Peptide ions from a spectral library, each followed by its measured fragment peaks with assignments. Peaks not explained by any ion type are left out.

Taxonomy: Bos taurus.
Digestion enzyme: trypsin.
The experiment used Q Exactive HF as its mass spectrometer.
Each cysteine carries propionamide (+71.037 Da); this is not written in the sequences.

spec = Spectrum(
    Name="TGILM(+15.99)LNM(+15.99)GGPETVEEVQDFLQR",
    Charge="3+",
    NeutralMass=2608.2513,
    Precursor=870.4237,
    mzs=[199.109,201.124,227.103,228.135,229.119,242.150,259.094,272.161,303.178,341.147,416.261,514.273,532.282,563.332,645.363,678.361,789.399,806.417,864.435,905.481,1002.478,1016.499,1020.480,1034.526,1145.551,1163.571,1246.575,1262.647,1329.625,1363.683],
    intensities=[11,16,22,11,14,16,14,24,26,11,17,9,13,36,10,47,16,73,10,49,13,9,36,53,10,100,10,23,12,13],
    ann=["internal PE-28","internal TV","internal PE","internal LN","internal VE","internal LQ","internal EE","b3","y2","internal GGPE","y3","b5-18","b5","y4","b6","y5","y6-17","y6","prec-18^3+","y7","b10-18","y8-18","b10","y8","y9-18","y9","b12","y10","b13-18","y11"]
)
Probability correct: 0.99

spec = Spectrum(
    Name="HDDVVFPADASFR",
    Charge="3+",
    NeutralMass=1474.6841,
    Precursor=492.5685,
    mzs=[110.072,120.081,175.119,382.190,467.187,480.249,566.254,595.281,666.326,713.320,763.371],
    intensities=[17,100,26,9,16,7,14,9,12,6,12],
    ann=["imm. H","imm. F","y1","y7^2+","b4","y4","b5","y5","y6","b6","y7"]
)
Probability correct: 0.99

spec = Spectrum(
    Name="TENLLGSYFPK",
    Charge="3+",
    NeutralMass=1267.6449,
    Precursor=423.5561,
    mzs=[102.056,120.081,129.102,130.087,136.076,147.113,203.103,231.097,244.166,345.141,458.226,698.349],
    intensities=[17,53,43,23,39,59,22,39,100,90,29,50],
    ann=["imm. E","imm. F","y1-18","y1-17","imm. Y","y1","a2","b2","y2","b3","b4","y6"]
)
Probability correct: 0.99

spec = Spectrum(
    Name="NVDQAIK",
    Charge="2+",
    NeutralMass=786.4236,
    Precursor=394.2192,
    mzs=[72.081,84.045,84.081,86.097,87.056,88.040,101.071,129.102,130.086,147.113,157.134,185.127,186.124,214.119,242.187,244.092,260.197,315.130,331.234,385.211,442.266,459.291,574.319,673.387],
    intensities=[46,19,43,78,17,73,12,52,27,50,5,4,100,17,4,10,14,31,9,10,11,9,46,6],
    ann=["imm. V","imm. Q-17","imm. K-17","imm. L/I","a1","imm. D","imm. Q","y1-18","y1-17","y1","internal AI-28","internal AI","a2","b2","y2-18","internal DQ","y2","internal DQA","y3","prec-18^2+","y4-17","y4","y5","y6"]
)
Probability correct: 0.99